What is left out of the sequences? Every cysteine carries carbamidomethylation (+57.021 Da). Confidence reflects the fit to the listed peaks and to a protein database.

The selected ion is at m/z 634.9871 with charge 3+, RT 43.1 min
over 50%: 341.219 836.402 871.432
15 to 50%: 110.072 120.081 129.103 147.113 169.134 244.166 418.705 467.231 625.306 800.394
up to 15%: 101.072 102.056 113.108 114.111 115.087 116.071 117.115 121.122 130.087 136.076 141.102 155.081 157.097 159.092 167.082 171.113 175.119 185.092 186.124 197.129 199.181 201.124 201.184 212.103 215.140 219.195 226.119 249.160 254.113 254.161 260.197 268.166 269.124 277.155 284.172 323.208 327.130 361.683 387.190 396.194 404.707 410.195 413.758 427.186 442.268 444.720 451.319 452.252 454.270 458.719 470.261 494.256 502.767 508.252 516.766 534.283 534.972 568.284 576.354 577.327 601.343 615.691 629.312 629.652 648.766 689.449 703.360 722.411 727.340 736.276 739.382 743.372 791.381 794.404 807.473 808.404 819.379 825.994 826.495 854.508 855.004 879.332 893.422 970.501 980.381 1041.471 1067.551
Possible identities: {"RPQGEGPNPVAGSWEPPK": "99%"}
Modified residues: none; Molecular formula: C84H127N25O26; Share of listed intensity explained: 63%; Bond coverage: 13 of 17; Taxon: Homo sapiens; Precursor neutral mass: 1901.939 Da
What each peak is:
836.402  b8
341.219  y3
871.432  y8
169.134  internal PV-CO
625.306  b6
129.103  y1-H2O
800.394  y7
418.705  b8²⁺
147.113  y1
467.231  b9²⁺
244.166  y2
1067.551  y10
197.129  internal PV
970.501  y9
212.103  internal PN
130.087  y1-NH3
808.404  a8
819.379  b8-NH3
458.719  b9-NH3²⁺
534.283  y10²⁺
361.683  b7²⁺
568.284  b5
101.072  imm Q
226.119  internal PQ
254.161  b2
159.092  imm W
508.252  b10-NH3²⁺
516.766  b10²⁺
269.124  internal GPN
268.166  internal PVA
743.372  y6
470.261  y4
102.056  imm E
171.113  y3²⁺
452.252  y4-H2O
410.195  b8-NH3²⁺
155.081  internal GP
323.208  y3-H2O
629.312  parent-NH3³⁺

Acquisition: The sample comes from Homo sapiens. Digest: trypsin. Tandem mass spectra were obtained by HCD.